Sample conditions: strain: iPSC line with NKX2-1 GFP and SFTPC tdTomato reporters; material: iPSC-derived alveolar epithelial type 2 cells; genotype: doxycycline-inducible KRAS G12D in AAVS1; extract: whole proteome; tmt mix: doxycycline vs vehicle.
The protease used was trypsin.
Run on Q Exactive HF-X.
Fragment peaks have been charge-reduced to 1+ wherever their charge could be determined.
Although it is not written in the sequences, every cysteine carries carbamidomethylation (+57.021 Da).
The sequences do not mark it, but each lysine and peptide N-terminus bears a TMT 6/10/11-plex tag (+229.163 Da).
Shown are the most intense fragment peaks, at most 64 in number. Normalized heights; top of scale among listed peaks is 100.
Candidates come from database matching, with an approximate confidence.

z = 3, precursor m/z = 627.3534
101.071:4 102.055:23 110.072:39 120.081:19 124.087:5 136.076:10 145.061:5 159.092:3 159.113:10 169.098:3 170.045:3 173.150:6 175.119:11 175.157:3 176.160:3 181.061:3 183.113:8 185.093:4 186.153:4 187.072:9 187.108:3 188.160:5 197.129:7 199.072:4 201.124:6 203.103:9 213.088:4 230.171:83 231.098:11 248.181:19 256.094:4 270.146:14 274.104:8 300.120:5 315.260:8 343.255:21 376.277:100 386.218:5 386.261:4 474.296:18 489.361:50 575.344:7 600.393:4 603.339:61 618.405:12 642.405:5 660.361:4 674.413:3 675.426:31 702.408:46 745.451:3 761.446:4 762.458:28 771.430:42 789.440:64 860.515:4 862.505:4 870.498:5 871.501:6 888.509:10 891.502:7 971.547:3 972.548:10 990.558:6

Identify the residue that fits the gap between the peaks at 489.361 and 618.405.
Gap: 129.044 | Match: glutamate (E) | Residue mass: 129.043

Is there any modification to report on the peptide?
No, none.

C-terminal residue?
K, lysine.

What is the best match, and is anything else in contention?
LMEVSVTESGEIK
Reliability: 99%

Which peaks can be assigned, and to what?
376.277 -> y1; 230.171 -> tag ion; 789.440 -> b5; 603.339 -> b3; 489.361 -> y2; 702.408 -> b4; 771.430 -> b5-H2O; 675.426 -> y4; 762.458 -> y5; 102.055 -> immonium E; 343.255 -> b1; 474.296 -> b2; 618.405 -> y3; 231.098 -> int(TE); 888.509 -> b6; 159.113 -> int(VS-CO); 203.103 -> int(TE-CO); 187.072 -> int(GE); 315.260 -> a1; 183.113 -> int(VT-H2O); 274.104 -> int(ESG); 575.344 -> a3; 891.502 -> y6; 201.124 -> int(VT); 870.498 -> b6-H2O; 145.061 -> int(SG); 213.088 -> int(TE-H2O); 600.393 -> y3-H2O; 256.094 -> int(ESG-H2O); 860.515 -> a6; 761.446 -> a5; 674.413 -> a4; 187.108 -> int(VS); 971.547 -> b7-H2O; 169.098 -> int(VS-H2O)

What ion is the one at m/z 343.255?
m/z 343.255 = b1; the first residue (L), charge 1+.